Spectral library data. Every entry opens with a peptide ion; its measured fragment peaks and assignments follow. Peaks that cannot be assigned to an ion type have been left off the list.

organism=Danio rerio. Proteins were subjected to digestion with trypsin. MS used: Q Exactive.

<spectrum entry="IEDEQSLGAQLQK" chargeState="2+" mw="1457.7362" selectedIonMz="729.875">
<mz_values>644.371 215.139 844.487 243.133 1216.614 245.076 757.456 358.160 388.254 955.520 258.144 147.112 275.171 370.208 587.349 516.312 972.547 373.134 257.124 101.071 129.102 217.081 1101.582 257.160 130.086 487.202 356.107 258.107 242.149 499.290 1345.668 227.065 102.055 240.097 1199.594 129.066 374.116 355.126 459.209 627.342 954.535 684.281 498.299 460.165 502.177 570.323 1084.562 827.456 1083.576 826.469 311.170 477.769 1327.646 329.183 1053.476 740.429 225.123 615.265 216.097 702.294 173.128 198.086 201.123 200.103 1198.595</mz_values>
<intensity_values>1.000 0.918 0.844 0.636 0.519 0.444 0.408 0.401 0.314 0.292 0.257 0.236 0.218 0.218 0.212 0.205 0.199 0.165 0.163 0.156 0.150 0.148 0.141 0.139 0.136 0.127 0.114 0.107 0.107 0.106 0.106 0.104 0.099 0.098 0.091 0.079 0.077 0.075 0.073 0.071 0.067 0.067 0.065 0.058 0.056 0.056 0.055 0.053 0.052 0.052 0.048 0.047 0.046 0.043 0.042 0.042 0.041 0.039 0.039 0.038 0.036 0.036 0.034 0.033 0.033</intensity_values>
<ion>"y6+" "a2+" "y8+" "b2+" "y11+" "internal ED" "y7+" "b3+" "y3+" "y9-NH3+" "y2-NH3+" "y1+" "y2+" "internal QLQ" "y5+" "y4+" "y9+" "internal DEQ" "internal GAQ" "immonium Q" "y1-H2O+" "internal ED-CO" "y10+" "y2-H2O+" "y1-NH3+" "b4+" "internal EDE-H2O" "internal EQ" "internal QL" "y4-NH3+" "y12+" "internal ED-H2O" "immonium E" "internal EQ-H2O" "y11-NH3+" "internal GA" "internal EDE" "internal DEQ-H2O" "a4+" "y6-NH3+" "y9-H2O+" "b6-H2O+" "y4-H2O+" "internal DEQS" "internal EDEQ" "y5-NH3+" "y10-NH3+" "y8-NH3+" "y10-H2O+" "y8-H2O+" "internal QSL-H2O" "y9-H2O++" "y12-H2O+" "internal QSL" "b10-H2O+" "y7-NH3+" "b2-H2O+" "b5+" "internal QS" "b6+" "internal SL-CO" "internal QS-H2O" "internal SL" "internal AQ" "y11-H2O+"</ion>
</spectrum>
Estimated confidence: 0.99

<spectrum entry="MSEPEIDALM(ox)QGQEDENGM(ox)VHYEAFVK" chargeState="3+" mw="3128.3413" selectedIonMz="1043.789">
<mz_values>893.453 330.112 756.395 464.288 897.407 593.330 934.914 1040.456 246.181 992.527 393.249 990.434 219.080 1310.610 1196.571 1375.665 784.321 1439.638 1072.461 1164.515 1190.035 348.122 1554.705 1683.712 1222.038 1868.807 1128.992 1490.696 1120.474</mz_values>
<intensity_values>1.000 0.852 0.646 0.560 0.498 0.439 0.417 0.402 0.395 0.372 0.366 0.362 0.338 0.324 0.312 0.280 0.263 0.261 0.260 0.246 0.238 0.230 0.229 0.228 0.223 0.223 0.208 0.196 0.180</intensity_values>
<ion>"y7+" "b3-H2O+" "y6+" "y4+" "y15-H2O++" "y5+" "y16++" "y18-CH4SO++" "y2+" "y8+" "y3+" "y17-NH3++" "b2+" "y11+" "y10+" "y12-CH4SO+" "b7-H2O+" "y12+" "y18++" "y20++" "y21-CH4SO++" "b3+" "y13+" "y14+" "y21++" "y16+" "y19++" "y13-CH4SO+" "y19-NH3++"</ion>
</spectrum>
Estimated confidence: 0.99